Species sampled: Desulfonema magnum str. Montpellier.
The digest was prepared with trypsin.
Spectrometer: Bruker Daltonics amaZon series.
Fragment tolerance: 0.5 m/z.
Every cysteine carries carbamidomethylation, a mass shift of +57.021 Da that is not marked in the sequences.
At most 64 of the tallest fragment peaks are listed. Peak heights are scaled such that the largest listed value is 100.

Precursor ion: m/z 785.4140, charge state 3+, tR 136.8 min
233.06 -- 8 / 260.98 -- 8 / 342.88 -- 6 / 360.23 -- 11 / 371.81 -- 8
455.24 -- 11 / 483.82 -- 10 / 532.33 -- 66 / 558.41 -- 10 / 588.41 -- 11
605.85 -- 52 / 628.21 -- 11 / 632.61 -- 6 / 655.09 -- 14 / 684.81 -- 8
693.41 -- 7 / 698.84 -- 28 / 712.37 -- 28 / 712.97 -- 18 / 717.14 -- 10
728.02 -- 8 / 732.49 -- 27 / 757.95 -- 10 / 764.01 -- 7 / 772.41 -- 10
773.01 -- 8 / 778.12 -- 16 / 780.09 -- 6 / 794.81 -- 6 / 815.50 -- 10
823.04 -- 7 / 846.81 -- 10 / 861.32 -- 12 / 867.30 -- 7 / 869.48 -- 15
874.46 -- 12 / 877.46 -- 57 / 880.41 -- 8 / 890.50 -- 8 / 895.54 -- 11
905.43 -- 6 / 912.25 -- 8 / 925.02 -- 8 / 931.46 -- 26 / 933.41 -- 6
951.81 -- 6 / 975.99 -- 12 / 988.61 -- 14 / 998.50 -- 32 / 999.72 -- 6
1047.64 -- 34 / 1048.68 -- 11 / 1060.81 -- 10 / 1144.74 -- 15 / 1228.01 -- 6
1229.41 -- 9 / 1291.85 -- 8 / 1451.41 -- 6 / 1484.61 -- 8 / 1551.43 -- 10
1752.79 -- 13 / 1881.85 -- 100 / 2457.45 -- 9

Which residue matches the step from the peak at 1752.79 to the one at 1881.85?
Spacing 129.06 -> glutamate (E), residue mass 129.04.

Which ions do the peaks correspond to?
y8	772.41
y10^2+	483.82
y11^2+	532.33
y12^2+	605.85
y13^2+	655.09
y14^2+	712.37
y17	1752.79
y18	1881.85
y18^3+	628.21
y19^2+	998.50
y20^2+	1047.64
y20^3+	698.84
b3	360.23
b8	931.46
b10	1144.74
y18-NH3^2+	933.41
b17-H2O^2+	895.54
a2	233.06
b4-H2O or y9^2+	455.24

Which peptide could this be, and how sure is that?
LFVLEDDVNVFPGHGPATTIGR - confident, 99%

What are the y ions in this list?
y8, y10, y11, y12, y13, y14, y17, y18, y19 and y20.

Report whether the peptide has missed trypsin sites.
Zero.